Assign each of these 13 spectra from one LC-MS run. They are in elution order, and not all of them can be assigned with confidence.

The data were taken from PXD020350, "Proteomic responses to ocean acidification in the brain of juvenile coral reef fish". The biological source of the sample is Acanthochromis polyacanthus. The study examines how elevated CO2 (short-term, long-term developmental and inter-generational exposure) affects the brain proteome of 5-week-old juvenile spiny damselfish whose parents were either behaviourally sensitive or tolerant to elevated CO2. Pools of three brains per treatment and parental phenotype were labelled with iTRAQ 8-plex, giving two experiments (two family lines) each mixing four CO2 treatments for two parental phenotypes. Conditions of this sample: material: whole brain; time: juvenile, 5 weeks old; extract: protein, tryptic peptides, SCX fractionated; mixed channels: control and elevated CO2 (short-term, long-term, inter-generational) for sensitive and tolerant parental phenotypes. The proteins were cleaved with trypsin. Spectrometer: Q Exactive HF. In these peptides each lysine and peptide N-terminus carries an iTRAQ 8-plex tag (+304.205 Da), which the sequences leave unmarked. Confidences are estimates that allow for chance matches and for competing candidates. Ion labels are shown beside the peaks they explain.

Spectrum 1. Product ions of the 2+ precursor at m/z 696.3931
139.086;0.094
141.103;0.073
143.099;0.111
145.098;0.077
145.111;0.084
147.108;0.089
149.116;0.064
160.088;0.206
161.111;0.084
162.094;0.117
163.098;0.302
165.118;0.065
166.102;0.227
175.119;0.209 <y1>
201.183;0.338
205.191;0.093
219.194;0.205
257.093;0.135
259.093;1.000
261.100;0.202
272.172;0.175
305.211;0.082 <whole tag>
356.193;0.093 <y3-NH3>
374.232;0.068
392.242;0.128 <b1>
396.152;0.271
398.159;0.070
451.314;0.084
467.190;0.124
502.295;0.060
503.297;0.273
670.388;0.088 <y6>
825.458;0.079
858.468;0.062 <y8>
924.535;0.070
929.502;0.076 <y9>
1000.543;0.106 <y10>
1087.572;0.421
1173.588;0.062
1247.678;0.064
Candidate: SAASTPLSPTR, very likely, 90%

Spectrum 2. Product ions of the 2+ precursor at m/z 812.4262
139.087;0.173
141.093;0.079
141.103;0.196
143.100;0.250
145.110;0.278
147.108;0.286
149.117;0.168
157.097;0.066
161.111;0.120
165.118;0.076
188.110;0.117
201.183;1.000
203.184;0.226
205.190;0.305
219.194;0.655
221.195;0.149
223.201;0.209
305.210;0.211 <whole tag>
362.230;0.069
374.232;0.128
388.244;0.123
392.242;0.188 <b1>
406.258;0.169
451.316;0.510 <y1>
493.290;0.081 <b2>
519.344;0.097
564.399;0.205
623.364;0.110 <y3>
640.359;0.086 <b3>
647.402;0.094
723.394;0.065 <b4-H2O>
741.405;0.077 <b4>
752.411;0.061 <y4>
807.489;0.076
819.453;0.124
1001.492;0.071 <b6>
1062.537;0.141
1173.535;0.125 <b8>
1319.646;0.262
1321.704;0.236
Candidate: STFTMEGDK, near certain, 99%

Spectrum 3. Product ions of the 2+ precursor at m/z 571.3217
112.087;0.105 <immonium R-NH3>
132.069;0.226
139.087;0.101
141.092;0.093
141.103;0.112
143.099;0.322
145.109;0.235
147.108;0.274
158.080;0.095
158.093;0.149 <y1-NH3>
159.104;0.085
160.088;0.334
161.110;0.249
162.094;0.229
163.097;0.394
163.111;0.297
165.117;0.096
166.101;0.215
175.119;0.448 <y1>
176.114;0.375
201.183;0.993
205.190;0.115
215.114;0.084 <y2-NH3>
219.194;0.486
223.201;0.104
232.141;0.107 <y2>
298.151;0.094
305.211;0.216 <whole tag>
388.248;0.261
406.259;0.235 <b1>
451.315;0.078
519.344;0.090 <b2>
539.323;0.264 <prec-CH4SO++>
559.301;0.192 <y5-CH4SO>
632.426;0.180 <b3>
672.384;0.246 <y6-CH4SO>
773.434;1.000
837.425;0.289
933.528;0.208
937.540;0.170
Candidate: TILM(ox)MGR, toss-up, 55%; TILMM(ox)GR, long shot, 35%

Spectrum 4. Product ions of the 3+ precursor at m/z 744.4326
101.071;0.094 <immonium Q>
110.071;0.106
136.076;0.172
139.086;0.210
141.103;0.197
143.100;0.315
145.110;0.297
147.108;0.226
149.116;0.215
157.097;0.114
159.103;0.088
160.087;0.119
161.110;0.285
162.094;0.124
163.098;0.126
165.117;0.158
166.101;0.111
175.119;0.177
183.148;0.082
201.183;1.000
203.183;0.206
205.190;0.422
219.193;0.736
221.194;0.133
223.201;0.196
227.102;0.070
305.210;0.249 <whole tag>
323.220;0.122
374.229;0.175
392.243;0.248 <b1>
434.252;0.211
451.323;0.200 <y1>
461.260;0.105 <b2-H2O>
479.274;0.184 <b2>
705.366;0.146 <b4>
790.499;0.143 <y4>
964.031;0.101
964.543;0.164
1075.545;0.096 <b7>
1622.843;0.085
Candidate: SSPEIQEPIRPLEK, very likely, 90%

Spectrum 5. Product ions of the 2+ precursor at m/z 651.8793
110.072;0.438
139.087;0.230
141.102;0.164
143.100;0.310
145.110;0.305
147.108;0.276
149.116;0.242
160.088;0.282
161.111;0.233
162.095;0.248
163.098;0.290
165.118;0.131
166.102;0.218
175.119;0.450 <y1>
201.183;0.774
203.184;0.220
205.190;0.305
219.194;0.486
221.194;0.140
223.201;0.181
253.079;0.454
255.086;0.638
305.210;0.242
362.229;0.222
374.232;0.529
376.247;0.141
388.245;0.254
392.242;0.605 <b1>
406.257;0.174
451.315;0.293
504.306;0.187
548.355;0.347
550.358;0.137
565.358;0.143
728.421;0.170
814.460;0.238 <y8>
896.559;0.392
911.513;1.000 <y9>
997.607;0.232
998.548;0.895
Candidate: SPPLMIAGGR, very likely, 90%

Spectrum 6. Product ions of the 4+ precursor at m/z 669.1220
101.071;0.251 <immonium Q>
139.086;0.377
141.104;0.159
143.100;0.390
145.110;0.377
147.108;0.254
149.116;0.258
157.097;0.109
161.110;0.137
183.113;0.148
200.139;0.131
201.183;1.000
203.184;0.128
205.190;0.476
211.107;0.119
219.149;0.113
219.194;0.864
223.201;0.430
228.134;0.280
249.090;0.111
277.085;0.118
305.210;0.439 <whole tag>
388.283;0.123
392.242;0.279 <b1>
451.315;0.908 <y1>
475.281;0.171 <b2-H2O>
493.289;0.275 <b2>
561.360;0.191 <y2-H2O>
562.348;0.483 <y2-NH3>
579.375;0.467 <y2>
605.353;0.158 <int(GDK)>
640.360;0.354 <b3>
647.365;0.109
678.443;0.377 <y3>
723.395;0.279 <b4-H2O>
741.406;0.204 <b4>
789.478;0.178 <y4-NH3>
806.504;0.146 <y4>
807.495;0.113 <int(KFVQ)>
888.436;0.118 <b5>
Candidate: STFTM(ox)EGDKFVQVQK, near certain, 99%

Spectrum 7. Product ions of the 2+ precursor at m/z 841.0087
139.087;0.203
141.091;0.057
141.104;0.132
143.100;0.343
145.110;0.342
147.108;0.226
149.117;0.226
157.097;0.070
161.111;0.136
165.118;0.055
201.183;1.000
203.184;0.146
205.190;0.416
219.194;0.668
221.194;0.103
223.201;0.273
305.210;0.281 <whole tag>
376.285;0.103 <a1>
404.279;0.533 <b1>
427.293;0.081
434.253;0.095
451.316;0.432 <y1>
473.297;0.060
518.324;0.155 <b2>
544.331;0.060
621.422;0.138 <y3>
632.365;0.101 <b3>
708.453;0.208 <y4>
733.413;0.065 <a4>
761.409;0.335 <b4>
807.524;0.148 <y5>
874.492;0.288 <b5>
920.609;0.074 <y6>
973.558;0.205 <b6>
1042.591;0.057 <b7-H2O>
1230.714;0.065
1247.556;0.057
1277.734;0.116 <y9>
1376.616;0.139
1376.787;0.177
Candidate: VNNEIVSGLK, near certain, 99%

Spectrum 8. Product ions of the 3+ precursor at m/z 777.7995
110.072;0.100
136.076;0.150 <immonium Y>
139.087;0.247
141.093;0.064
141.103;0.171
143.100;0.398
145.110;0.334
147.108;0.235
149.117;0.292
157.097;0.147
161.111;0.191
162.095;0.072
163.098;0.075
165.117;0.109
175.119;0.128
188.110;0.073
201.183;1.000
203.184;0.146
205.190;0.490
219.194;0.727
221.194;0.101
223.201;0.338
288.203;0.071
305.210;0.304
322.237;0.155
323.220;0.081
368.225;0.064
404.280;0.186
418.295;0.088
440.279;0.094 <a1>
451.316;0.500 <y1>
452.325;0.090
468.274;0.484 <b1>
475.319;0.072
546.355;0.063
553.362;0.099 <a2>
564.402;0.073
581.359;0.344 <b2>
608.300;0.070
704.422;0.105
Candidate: YLPGPLQDM(ox)LKK, likely, 70%

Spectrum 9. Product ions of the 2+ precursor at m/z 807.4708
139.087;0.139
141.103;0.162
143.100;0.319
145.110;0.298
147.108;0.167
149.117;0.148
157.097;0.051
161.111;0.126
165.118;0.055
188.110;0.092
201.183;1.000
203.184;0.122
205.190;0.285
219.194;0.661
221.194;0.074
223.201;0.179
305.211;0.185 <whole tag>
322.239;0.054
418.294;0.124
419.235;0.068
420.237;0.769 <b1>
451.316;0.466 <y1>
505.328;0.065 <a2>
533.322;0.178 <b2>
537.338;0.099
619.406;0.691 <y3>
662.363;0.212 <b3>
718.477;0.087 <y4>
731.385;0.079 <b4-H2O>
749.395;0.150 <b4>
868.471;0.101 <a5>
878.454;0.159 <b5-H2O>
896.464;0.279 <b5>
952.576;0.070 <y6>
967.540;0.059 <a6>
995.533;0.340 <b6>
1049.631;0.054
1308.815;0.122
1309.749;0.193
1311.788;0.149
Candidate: DIESFVPAK, near certain, 99%

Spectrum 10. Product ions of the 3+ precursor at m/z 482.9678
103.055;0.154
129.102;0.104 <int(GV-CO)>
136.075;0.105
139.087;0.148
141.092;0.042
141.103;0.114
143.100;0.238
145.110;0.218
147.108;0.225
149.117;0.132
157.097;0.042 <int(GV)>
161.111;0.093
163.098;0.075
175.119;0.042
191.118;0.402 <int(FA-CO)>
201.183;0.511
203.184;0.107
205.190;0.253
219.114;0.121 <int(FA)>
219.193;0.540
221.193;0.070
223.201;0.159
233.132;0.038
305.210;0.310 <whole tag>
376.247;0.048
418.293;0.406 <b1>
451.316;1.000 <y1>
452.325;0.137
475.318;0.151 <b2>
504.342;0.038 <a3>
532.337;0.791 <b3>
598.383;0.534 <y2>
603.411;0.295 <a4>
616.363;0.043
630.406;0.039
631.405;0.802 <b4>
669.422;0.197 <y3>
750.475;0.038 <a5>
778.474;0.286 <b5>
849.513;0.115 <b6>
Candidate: IGGVFAFK, near certain, 99%

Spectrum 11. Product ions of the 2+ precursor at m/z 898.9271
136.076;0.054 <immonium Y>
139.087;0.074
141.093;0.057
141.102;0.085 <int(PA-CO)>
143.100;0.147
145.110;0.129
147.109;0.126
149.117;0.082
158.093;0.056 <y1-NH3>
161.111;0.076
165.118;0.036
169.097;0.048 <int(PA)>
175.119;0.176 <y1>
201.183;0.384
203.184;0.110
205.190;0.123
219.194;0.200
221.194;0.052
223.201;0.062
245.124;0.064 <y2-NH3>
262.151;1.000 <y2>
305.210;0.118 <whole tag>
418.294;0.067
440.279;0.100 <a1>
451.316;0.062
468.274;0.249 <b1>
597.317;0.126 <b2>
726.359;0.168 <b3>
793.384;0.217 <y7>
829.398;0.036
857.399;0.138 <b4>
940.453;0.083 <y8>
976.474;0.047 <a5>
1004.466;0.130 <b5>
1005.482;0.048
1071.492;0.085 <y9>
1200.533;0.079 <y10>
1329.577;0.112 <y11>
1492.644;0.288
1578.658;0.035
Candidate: YEEMFPAFTDSR, near certain, 99%

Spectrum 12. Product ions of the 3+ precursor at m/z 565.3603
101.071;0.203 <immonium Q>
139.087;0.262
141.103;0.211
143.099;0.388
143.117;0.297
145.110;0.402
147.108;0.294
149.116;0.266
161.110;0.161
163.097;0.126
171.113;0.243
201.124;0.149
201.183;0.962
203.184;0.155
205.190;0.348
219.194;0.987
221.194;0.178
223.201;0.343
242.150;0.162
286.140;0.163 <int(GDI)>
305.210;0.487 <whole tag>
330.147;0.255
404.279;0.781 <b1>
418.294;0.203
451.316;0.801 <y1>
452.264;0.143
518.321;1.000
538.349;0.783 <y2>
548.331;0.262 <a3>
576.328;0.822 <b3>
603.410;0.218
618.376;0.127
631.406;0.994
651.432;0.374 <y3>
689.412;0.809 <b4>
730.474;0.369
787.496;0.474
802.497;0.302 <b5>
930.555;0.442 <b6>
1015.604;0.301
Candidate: VGDIIQIISK, near certain, 99%

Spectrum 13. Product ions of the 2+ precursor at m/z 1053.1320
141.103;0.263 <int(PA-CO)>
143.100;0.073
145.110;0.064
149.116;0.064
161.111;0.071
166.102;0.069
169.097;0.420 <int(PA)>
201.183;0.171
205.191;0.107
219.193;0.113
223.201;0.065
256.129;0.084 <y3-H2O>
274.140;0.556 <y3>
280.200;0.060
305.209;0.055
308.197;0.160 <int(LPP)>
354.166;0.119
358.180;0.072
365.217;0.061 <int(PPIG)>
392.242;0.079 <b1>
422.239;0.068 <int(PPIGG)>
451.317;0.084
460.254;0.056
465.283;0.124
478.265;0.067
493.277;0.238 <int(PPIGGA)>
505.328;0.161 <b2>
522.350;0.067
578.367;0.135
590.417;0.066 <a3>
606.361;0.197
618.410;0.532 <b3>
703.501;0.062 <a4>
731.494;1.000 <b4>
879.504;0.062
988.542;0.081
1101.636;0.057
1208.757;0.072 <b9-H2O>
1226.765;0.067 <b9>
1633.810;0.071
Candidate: SLLLPPLSTPPIGGAIPAS, very likely, 90%